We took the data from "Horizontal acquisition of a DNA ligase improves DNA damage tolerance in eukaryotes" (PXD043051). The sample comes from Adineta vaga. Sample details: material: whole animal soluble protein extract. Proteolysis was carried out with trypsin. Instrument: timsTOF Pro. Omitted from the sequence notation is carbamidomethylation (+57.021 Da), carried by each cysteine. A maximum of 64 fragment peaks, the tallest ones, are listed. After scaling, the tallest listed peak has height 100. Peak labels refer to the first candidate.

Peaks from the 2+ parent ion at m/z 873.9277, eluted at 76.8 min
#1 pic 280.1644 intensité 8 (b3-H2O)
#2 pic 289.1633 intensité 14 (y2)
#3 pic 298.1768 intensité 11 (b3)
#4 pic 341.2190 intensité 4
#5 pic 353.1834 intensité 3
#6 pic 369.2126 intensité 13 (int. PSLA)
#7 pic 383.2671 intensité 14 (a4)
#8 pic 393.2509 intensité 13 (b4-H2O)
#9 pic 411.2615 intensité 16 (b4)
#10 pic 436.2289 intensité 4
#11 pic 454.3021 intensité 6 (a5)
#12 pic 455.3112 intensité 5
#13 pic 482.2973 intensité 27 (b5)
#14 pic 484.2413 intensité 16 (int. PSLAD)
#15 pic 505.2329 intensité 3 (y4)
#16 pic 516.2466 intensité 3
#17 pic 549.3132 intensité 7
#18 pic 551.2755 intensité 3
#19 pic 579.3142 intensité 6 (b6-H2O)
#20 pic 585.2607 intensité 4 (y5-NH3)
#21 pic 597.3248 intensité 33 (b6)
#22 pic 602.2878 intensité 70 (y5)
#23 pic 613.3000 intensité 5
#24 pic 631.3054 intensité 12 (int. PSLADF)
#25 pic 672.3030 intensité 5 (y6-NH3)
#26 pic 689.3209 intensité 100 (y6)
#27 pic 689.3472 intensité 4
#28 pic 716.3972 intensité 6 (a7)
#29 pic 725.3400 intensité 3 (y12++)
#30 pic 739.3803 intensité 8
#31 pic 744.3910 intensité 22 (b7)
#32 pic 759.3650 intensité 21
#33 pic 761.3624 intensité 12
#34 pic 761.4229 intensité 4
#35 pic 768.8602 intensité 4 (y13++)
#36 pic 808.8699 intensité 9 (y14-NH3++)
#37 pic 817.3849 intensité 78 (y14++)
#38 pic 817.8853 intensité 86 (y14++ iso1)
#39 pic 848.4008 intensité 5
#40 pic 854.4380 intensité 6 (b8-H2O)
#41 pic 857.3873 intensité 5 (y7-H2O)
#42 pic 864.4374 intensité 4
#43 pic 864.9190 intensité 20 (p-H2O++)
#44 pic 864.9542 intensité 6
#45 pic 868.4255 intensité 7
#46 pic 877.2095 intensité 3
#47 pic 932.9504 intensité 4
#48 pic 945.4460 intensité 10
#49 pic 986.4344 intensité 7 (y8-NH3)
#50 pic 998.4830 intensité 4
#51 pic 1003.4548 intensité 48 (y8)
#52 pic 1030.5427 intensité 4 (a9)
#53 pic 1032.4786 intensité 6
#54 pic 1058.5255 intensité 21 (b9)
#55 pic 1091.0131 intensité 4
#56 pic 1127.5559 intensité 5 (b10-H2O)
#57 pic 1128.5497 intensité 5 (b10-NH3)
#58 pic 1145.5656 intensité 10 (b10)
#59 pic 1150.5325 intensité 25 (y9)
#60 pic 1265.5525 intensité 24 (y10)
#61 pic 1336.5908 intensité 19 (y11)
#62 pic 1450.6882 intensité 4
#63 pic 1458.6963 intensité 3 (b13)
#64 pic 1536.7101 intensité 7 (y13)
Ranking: {"IPSLADFQWSPTDNR": "99%"}
Modified residues: none | Elemental formula: C78H115N21O25 | Error: +2.0 ppm | Backbone bonds with an ion: 11 of 14 | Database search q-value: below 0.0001 | Observed mass: 1745.841 Da